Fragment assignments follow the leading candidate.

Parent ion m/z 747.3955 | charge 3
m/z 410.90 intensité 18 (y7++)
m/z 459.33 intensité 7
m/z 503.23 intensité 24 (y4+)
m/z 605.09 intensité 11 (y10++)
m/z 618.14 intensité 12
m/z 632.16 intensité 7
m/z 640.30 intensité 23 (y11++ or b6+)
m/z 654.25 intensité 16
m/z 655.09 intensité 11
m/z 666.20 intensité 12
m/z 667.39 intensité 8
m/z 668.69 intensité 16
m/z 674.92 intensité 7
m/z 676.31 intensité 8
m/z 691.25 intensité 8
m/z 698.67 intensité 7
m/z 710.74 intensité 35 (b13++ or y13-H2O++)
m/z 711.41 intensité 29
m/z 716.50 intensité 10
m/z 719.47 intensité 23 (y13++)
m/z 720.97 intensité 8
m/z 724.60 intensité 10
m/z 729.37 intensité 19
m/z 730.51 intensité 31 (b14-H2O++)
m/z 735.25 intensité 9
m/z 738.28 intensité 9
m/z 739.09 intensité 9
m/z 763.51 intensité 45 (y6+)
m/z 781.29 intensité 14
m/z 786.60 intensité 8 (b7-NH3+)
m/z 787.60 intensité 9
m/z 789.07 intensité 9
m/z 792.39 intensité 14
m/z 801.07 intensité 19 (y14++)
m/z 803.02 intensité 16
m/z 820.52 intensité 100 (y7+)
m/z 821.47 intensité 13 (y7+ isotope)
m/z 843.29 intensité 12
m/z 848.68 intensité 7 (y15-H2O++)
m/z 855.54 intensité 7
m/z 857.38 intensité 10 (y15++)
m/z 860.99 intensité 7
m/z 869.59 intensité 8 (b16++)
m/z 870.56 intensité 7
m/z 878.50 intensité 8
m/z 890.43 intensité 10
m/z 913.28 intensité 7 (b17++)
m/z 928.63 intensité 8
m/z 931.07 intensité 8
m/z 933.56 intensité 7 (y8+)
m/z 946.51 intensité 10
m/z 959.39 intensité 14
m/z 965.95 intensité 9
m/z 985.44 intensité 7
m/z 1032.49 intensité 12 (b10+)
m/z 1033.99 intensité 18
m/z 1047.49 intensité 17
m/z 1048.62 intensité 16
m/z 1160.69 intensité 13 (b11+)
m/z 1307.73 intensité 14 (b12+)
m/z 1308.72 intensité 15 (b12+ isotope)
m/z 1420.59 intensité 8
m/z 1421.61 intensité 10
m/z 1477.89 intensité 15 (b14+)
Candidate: LANDLLYTGAQFLGPYSLQR
Estimated confidence: 0.99
Lower-ranked matches: -
Mods: none | Molecular formula: C103H158N26O30 | Error: +0.4 ppm | Matched intensity: 50% | Bond coverage: 10 of 19 | Measured neutral mass: 2239.165 Da

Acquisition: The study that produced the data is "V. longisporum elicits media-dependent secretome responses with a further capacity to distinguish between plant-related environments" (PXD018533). Sample origin: Verticillium longisporum. The peptides result from digestion with trypsin. The fragmentation method was CID, and the measurements were made on LTQ Orbitrap Velos. Low-resolution MS/MS; allow 0.5 m/z on fragment masses.